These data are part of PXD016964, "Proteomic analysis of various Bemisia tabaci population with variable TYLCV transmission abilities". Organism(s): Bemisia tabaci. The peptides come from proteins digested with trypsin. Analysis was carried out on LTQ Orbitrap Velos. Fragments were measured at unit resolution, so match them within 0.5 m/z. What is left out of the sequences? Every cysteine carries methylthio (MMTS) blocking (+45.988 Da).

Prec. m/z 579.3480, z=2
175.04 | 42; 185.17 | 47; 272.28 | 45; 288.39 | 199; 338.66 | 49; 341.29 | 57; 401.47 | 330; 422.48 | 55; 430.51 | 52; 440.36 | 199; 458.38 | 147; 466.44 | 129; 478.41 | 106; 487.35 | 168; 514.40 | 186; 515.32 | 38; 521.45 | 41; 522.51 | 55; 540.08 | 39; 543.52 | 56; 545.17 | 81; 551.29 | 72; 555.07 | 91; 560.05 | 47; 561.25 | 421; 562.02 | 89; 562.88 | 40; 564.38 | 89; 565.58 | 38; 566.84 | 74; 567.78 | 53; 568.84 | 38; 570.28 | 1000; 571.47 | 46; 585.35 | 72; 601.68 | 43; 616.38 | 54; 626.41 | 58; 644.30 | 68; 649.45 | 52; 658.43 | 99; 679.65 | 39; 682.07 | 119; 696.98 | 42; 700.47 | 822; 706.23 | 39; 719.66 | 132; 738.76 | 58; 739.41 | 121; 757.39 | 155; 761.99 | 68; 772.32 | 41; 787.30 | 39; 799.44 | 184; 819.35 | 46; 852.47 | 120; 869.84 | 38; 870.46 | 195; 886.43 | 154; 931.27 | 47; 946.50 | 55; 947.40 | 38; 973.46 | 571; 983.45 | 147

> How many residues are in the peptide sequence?
A total of 11 residues.

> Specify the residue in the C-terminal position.
Residue: arginine (R).

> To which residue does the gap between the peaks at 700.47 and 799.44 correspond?
gap=98.97; residue=valine (V); residue mass=99.07

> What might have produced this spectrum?
ALSSVDAILIR - 0.99

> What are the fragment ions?
175.04 (y1), 288.39 (y2), 401.47 (y3), 514.40 (y4), 585.35 (y5), 700.47 (y6), 799.44 (y7), 886.43 (y8), 973.46 (y9), 487.35 (y9²⁺), 185.17 (b2), 272.28 (b3), 458.38 (b5), 644.30 (b7), 757.39 (b8), 870.46 (b9), 983.45 (b10), 478.41 (y9-H2O²⁺), 341.29 (b4-H2O), 440.36 (b5-H2O), 626.41 (b7-H2O), 739.41 (b8-H2O), 852.47 (b9-H2O), 570.28 (precursor-H2O²⁺), 515.32 (y4 iso1)

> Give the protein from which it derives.
Basement membrane-specific heparan sulfate proteoglycan core protein (BEMITA_LOCUS4719, A0A9P0A6Y5), residues 1287 to 1297.

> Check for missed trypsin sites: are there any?
No missed cleavages.